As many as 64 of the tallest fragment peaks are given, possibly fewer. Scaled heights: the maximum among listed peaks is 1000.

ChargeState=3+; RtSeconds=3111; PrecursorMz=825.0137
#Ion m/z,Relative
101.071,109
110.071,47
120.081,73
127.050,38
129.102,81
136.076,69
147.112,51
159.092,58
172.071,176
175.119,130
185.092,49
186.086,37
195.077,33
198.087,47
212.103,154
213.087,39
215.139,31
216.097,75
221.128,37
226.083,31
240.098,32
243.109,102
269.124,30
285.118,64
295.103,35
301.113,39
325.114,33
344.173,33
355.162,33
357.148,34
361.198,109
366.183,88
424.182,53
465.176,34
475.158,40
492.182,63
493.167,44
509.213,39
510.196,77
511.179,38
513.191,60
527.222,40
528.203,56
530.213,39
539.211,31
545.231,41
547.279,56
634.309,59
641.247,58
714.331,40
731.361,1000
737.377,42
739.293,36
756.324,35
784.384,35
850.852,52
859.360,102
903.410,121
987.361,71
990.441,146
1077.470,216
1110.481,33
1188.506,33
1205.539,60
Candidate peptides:
1. GNASTNPNPDN(deam)GQQSSGDPSWWR (40%)
2. anything else (60%)
Observed mass: 2472.019 Da
Labelled peaks: 101.071 Imm-Q, 159.092 Imm-W, 172.071 b2, 175.119 y1, 185.092 internal PS, 186.086 internal NA, 198.087 internal TN-H2O, 212.103 internal NP, 213.087 internal PD, 216.097 internal TN, 226.083 b3-NH3, 243.109 b3, 301.113 internal N(deam)GQ, 344.173 y2-NH3, 361.198 y2, 366.183 y5++, 424.182 internal PNPD, 513.191 internal PDN(deam)GQ, 527.222 b6-H2O, 528.203 b6-NH3, 539.211 internal PNPDN(deam), 545.231 b6, 547.279 y3, 634.309 y4, 641.247 internal PDN(deam)GQQ, 714.331 y5-NH3, 731.361 y5, 739.293 b8-NH3, 756.324 b8, 850.852 y15-NH3++, 859.360 y15++, 903.410 y7, 990.441 y8, 1077.470 y9, 1188.506 y10-NH3, 1205.539 y10

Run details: This one is from Drosophila melanogaster. The peptides result from digestion with trypsin. Fragmentation: HCD; instrument: Q Exactive.